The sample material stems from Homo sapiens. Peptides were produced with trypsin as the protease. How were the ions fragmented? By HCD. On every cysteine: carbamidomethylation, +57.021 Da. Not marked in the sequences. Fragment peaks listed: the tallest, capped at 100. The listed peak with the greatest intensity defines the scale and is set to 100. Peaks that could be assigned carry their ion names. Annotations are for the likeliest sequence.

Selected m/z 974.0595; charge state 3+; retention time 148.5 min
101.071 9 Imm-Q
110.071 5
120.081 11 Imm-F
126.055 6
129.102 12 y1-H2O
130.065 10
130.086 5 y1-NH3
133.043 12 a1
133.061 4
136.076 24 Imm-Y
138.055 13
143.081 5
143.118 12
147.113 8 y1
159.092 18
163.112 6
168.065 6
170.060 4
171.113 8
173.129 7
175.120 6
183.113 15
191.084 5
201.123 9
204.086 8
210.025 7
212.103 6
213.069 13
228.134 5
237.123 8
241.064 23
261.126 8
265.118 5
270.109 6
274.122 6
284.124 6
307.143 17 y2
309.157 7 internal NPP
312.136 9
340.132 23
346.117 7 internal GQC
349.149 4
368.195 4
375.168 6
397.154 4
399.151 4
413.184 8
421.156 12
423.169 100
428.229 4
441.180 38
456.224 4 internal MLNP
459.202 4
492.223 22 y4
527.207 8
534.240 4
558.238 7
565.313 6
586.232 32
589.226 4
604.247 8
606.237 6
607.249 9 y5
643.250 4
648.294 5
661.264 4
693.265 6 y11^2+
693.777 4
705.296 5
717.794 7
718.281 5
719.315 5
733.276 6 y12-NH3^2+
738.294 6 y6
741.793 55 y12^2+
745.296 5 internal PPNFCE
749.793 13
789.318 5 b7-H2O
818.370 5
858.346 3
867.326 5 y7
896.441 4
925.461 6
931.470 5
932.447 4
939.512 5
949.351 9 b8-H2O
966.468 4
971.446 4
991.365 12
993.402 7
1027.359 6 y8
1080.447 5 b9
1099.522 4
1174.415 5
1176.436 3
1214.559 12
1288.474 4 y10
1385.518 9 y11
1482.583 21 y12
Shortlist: {"CPVTYGQ(+0.98)CLMLNPPNFCEMDGQCK": "65%", "CPVTYGQCLMLNPPNFCEMDGQCK at M+1": "15%", "CPVTYGQCLMLN(+0.98)PPNFCEMDGQCK": "10%"}